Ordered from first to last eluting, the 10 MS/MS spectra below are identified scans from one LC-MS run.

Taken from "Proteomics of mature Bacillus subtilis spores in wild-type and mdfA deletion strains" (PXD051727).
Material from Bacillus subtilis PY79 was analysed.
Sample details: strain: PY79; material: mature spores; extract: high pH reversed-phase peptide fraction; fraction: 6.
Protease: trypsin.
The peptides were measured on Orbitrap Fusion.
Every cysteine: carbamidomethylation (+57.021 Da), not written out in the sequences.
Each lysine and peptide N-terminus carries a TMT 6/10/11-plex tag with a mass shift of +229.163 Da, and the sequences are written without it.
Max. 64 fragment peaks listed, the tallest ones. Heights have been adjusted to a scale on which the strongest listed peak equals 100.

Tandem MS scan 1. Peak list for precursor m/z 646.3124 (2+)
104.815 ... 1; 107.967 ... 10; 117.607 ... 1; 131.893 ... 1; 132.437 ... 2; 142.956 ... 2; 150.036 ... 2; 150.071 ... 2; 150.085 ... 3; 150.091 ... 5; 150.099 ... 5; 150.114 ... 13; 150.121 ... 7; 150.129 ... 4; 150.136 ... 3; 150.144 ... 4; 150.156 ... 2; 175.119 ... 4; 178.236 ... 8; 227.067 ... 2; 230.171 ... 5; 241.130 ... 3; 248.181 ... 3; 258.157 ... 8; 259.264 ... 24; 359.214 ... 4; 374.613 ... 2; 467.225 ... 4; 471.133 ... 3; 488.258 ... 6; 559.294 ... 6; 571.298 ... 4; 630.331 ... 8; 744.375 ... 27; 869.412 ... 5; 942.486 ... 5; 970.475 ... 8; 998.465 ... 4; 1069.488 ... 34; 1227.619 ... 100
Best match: EEAANPEM(+15.99)R
Conf.: 99%
Other candidates: nothing close
Explained intensity: 23% | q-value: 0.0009 | Measured neutral mass: 1290.610 Da
Assigned peaks:
175.119	y1
359.214	b1
488.258	b2
559.294	b3
630.331	b4
744.375	b5
970.475	b7
258.157	y2-CH4SO
869.412	y8-CH4SO
230.171	cleaved tag

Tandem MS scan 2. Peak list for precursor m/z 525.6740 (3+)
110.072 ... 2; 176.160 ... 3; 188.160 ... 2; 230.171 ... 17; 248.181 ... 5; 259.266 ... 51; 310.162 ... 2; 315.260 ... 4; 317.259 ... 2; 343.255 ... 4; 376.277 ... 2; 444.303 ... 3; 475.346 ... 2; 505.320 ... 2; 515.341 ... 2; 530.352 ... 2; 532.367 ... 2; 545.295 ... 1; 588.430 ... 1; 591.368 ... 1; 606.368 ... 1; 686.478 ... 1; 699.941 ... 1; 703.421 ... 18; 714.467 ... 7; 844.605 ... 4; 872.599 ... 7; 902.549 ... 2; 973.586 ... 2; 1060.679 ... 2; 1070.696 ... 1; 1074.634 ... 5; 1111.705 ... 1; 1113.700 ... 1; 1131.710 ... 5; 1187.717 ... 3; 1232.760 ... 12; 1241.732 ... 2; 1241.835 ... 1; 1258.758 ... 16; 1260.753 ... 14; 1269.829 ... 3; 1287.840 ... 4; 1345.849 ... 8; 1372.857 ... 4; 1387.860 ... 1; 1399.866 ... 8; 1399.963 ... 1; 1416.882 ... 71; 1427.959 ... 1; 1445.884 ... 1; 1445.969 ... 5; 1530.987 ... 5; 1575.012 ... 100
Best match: LTAKPTKE
Conf.: 99%
Other candidates: nothing close
Explained intensity: 43% | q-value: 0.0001 | Measured neutral mass: 1574.000 Da
Assigned peaks:
505.320	y2
606.368	y3
703.421	y4
1060.679	y5
1131.710	y6
1232.760	y7
343.255	b1
444.303	b2
515.341	b3
872.599	b4
1070.696	b6
1427.959	b7
1113.700	y6-H2O
315.260	a1
844.605	a4
1399.963	a7
1575.012	p
230.171	cleaved tag

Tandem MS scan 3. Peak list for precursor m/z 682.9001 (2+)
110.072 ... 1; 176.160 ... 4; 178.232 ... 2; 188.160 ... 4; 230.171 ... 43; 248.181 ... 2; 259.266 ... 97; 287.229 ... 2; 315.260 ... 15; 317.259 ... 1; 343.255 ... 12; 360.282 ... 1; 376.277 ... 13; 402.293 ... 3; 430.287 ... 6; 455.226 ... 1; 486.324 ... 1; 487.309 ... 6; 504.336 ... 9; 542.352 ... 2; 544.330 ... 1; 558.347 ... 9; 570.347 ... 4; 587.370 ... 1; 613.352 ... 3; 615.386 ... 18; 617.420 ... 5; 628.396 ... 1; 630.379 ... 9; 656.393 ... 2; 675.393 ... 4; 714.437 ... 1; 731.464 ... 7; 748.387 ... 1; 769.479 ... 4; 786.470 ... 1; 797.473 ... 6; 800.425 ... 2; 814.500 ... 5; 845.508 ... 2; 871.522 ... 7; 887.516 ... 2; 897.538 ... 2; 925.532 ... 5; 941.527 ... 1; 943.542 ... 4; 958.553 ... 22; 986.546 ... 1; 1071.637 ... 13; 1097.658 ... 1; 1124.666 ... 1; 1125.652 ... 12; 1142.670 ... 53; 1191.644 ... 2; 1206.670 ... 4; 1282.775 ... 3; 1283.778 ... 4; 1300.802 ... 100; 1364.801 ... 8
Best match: ISGM(+15.99)NLQK
Conf.: 90%
Other candidates: nothing close
Explained intensity: 32% | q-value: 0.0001 | Measured neutral mass: 1363.786 Da
Assigned peaks:
376.277	y1
504.336	y2
617.420	y3
731.464	y4
343.255	b1
430.287	b2
487.309	b3
748.387	b5
486.324	y2-H2O
714.437	y4-NH3
814.500	y5-CH4SO
871.522	y6-CH4SO
958.553	y7-CH4SO
570.347	b4-CH4SO
797.473	b6-CH4SO
925.532	b7-CH4SO
315.260	a1
402.293	a2
1364.801	p
230.171	cleaved tag

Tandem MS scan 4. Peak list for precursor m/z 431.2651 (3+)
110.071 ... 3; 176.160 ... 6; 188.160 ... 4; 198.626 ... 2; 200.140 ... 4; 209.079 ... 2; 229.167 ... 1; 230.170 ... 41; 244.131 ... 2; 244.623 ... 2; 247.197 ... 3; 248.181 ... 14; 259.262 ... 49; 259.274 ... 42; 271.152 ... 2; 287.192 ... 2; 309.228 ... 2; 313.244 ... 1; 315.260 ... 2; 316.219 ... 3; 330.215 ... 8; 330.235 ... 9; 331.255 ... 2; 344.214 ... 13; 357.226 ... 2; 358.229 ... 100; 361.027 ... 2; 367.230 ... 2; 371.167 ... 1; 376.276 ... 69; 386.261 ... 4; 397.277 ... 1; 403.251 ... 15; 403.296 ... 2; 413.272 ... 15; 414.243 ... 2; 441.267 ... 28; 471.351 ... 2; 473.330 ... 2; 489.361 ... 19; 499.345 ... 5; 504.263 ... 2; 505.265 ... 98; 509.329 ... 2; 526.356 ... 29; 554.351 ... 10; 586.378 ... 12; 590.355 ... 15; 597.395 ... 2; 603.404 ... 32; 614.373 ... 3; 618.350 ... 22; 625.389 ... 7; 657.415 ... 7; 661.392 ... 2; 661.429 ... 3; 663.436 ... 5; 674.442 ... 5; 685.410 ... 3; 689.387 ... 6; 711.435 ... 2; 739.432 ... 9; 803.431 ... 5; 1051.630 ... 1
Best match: QM(+15.99)LANIK
Conf.: 99%
Other candidates: nothing close
Explained intensity: 64% | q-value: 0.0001 | Measured neutral mass: 1290.773 Da
Assigned peaks:
376.276	y1
489.361	y2
603.404	y3
674.442	y4
358.229	b1
505.265	b2
618.350	b3
689.387	b4
803.431	b5
471.351	y2-H2O
586.378	y3-NH3
657.415	y4-NH3
441.267	b2-CH4SO
554.351	b3-CH4SO
625.389	b4-CH4SO
739.432	b5-CH4SO
330.235	a1
590.355	a3
661.392	a4
230.170	cleaved tag

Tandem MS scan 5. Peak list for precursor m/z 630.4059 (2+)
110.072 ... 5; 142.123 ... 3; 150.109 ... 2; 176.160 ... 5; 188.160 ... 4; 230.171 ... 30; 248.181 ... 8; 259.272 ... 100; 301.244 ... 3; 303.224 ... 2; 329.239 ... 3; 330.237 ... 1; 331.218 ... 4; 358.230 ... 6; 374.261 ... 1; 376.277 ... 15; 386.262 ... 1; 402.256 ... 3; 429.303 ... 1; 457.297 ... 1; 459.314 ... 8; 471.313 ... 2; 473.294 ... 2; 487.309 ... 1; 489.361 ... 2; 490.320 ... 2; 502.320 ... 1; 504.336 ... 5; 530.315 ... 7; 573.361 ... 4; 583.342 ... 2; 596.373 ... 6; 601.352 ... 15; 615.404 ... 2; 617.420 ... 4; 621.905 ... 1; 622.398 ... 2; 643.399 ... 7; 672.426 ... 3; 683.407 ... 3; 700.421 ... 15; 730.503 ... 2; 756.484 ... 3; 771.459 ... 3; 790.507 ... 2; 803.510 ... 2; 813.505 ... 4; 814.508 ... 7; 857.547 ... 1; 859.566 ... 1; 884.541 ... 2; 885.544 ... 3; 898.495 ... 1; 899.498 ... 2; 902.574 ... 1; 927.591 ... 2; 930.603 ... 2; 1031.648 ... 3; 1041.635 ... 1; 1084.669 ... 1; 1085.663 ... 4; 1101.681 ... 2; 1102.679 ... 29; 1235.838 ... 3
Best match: TAQLIQK
Conf.: 90%
Other candidates: nothing close
Explained intensity: 23% | Measured neutral mass: 1258.797 Da
Assigned peaks:
376.277	y1
504.336	y2
617.420	y3
730.503	y4
331.218	b1
402.256	b2
530.315	b3
643.399	b4
756.484	b5
884.541	b6
487.309	y2-NH3
303.224	a1
374.261	a2
502.320	a3
615.404	a4
230.171	cleaved tag
Likely interfering peptide: VGSQVIINTSHM(+15.99)K (3+, m/z 630.03): b2 386.262, b3 473.294, b4 601.352, b5 700.421, b6 813.505

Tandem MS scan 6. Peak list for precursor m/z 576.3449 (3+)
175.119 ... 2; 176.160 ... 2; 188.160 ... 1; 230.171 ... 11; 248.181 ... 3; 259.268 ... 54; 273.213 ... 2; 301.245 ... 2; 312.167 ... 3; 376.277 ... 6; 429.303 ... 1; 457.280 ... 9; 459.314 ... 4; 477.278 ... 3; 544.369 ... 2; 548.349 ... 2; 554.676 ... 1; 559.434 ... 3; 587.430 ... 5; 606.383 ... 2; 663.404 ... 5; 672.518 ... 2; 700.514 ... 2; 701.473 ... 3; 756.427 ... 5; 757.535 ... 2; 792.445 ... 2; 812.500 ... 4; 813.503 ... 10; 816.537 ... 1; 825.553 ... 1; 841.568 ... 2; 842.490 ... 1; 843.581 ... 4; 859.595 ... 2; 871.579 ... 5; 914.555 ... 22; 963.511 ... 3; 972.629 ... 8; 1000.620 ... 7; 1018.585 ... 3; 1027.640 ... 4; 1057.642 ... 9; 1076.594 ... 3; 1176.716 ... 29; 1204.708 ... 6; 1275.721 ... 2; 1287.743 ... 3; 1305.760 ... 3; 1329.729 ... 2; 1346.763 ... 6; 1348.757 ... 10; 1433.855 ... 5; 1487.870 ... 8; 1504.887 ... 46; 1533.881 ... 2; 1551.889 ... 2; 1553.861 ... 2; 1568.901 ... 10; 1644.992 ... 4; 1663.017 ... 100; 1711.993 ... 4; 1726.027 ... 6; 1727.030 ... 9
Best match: KLGNEGFM(+15.99)K
Conf.: 90%
Other candidates: nothing close
Explained intensity: 25% | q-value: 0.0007 | Measured neutral mass: 1726.013 Da
Assigned peaks:
376.277	y1
587.430	b1
700.514	b2
757.535	b3
871.579	b4
1000.620	b5
1057.642	b6
1204.708	b7
459.314	y2-CH4SO
606.383	y3-CH4SO
663.404	y4-CH4SO
792.445	y5-CH4SO
963.511	y7-CH4SO
1076.594	y8-CH4SO
1287.743	b8-CH4SO
559.434	a1
672.518	a2
843.581	a4
972.629	a5
1176.716	a7
230.171	cleaved tag

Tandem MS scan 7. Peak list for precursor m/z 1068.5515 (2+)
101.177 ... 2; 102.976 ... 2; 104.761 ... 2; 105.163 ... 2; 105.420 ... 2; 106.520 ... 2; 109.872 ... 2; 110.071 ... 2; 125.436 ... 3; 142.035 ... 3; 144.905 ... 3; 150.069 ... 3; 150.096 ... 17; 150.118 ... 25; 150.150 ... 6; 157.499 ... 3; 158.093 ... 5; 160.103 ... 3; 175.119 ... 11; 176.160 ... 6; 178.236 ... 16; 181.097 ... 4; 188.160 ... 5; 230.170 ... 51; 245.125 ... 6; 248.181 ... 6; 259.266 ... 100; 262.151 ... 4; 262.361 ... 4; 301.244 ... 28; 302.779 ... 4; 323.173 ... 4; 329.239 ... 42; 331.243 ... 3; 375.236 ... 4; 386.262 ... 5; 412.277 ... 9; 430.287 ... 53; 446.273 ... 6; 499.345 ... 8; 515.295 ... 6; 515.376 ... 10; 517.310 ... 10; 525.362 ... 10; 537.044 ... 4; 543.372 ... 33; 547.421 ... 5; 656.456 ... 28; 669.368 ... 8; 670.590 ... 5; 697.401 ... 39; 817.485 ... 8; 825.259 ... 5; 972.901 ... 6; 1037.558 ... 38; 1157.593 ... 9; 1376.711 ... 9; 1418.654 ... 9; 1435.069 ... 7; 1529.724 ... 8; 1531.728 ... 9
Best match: VTILCTGSQGEPM(+15.99)AALSR
Conf.: 99%
Other candidates: nothing close
Explained intensity: 48% | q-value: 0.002 | Measured neutral mass: 2135.088 Da
Assigned peaks:
175.119	y1
262.151	y2
375.236	y3
446.273	y4
517.310	y5
329.239	b1
430.287	b2
543.372	b3
656.456	b4
158.093	y1-NH3
245.125	y2-NH3
697.401	y7-CH4SO
412.277	b2-H2O
525.362	b3-H2O
301.244	a1
515.376	a3
230.170	cleaved tag

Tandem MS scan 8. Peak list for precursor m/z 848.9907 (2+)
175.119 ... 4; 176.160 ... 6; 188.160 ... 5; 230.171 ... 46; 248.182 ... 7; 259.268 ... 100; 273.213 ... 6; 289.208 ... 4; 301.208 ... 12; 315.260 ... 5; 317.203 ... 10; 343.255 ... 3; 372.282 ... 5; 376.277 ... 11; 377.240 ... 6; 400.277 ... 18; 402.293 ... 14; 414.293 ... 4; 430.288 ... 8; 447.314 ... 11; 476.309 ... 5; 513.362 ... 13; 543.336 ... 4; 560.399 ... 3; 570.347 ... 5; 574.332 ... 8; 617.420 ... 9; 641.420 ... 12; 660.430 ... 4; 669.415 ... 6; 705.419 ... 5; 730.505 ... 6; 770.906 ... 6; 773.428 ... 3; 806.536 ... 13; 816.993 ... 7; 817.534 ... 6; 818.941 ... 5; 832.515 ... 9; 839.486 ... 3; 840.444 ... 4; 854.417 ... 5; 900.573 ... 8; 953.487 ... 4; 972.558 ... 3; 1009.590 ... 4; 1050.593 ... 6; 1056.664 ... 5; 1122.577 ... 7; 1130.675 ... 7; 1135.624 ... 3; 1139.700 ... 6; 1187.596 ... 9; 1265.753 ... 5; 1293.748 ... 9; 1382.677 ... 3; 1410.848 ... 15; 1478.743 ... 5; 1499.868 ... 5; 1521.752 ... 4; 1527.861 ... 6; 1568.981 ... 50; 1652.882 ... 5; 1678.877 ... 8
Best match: SIM(+15.99)GVM(+15.99)SLGIAK
Conf.: 90%
Other candidates: nothing close
Explained intensity: 26% | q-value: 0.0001 | Measured neutral mass: 1695.967 Da
Assigned peaks:
376.277	y1
447.314	y2
560.399	y3
617.420	y4
730.505	y5
817.534	y6
317.203	b1
430.288	b2
900.573	y7-CH4SO
1056.664	y9-CH4SO
570.347	b4-CH4SO
669.415	b5-CH4SO
289.208	a1
402.293	a2
816.993	p-CH4SO²⁺
230.171	cleaved tag

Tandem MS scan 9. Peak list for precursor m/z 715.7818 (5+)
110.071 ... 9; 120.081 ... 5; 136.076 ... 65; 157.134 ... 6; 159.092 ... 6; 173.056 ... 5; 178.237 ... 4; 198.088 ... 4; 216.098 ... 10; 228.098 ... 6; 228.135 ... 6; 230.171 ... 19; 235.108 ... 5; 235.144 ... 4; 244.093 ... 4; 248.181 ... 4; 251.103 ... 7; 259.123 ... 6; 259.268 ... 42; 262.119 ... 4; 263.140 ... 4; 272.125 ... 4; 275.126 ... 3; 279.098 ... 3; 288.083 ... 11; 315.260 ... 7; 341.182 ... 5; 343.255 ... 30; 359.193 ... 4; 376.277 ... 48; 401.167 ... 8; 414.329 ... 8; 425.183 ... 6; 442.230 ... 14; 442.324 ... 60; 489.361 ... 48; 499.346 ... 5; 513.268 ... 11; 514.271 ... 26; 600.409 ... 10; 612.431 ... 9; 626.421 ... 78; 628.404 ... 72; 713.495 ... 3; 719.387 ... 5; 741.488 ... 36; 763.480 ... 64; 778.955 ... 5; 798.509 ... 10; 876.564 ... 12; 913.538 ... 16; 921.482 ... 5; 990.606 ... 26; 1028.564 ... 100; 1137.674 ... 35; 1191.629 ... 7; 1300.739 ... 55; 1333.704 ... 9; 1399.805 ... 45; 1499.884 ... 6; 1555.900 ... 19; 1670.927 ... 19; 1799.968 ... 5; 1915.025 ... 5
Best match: LVWLGDDYAALNTNEDGVVYFNIHHIK
Conf.: 99%
Other candidates: nothing close
Explained intensity: 86% | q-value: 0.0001 | Measured neutral mass: 3573.873 Da
Assigned peaks:
376.277	y1
489.361	y2
626.421	y3
763.480	y4
876.564	y5
990.606	y6
1137.674	y7
1300.739	y8
1399.805	y9
1555.900	y11
1670.927	y12
1799.968	y13
343.255	b1
442.324	b2
628.404	b3
741.488	b4
798.509	b5
913.538	b6
1028.564	b7
1191.629	b8
1333.704	b10
315.260	a1
414.329	a2
600.409	a3
713.495	a4
173.056	int. GD
198.088	int. NT-H2O
216.098	int. NT
228.135	int. LN
235.108	int. YA
235.144	int. VY-CO
244.093	int. NE
251.103	int. DY-CO
262.119	int. FN
263.140	int. VY
272.125	int. DGV
275.126	int. HH
279.098	int. DY
288.083	int. GDD
401.167	int. LGDD
425.183	int. YFN
110.071	imm. H
120.081	imm. F
136.076	imm. Y
159.092	imm. W
230.171	cleaved tag

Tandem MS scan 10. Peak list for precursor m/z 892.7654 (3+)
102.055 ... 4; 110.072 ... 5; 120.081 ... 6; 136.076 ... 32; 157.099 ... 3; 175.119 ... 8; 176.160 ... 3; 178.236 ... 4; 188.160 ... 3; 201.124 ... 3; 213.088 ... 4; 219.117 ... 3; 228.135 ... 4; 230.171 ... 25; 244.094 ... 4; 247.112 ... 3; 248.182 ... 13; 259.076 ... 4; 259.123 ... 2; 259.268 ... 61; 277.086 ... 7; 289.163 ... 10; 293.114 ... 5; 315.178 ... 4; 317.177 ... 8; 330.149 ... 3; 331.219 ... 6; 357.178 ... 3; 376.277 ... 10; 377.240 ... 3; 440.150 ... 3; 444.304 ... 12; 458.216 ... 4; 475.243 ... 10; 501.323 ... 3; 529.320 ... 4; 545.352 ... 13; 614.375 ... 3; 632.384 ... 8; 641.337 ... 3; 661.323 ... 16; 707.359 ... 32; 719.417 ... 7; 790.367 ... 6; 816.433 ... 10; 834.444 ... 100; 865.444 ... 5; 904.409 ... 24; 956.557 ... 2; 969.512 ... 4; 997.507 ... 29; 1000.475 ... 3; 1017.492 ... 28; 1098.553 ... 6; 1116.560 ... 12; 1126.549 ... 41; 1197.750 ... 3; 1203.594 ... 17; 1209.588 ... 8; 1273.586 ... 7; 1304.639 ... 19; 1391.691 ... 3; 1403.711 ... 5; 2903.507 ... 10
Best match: TITSSDYEM(+15.99)VTSVLNEWWGGR
Conf.: 99%
Other candidates: nothing close
Explained intensity: 72% | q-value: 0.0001 | Measured neutral mass: 2675.274 Da
Assigned peaks:
175.119	y1
289.163	y3
475.243	y4
661.323	y5
790.367	y6
904.409	y7
1017.492	y8
1116.560	y9
1203.594	y10
1304.639	y11
1403.711	y12
331.219	b1
444.304	b2
545.352	b3
632.384	b4
719.417	b5
834.444	b6
997.507	b7
1126.549	b8
1273.586	b9
458.216	y4-NH3
1000.475	y8-NH3
1098.553	y9-H2O
614.375	b4-H2O
816.433	b6-H2O
1209.588	b9-CH4SO
969.512	a7
201.124	int. VT
219.117	int. M(+15.99)V-CO
228.135	int. LN
244.094	int. NE
247.112	int. M(+15.99)V
259.076	int. EM(+15.99)-H2O
277.086	int. EM(+15.99)
293.114	int. YE
357.178	int. LNE
440.150	int. YEM(+15.99)
102.055	imm. E
136.076	imm. Y
230.171	cleaved tag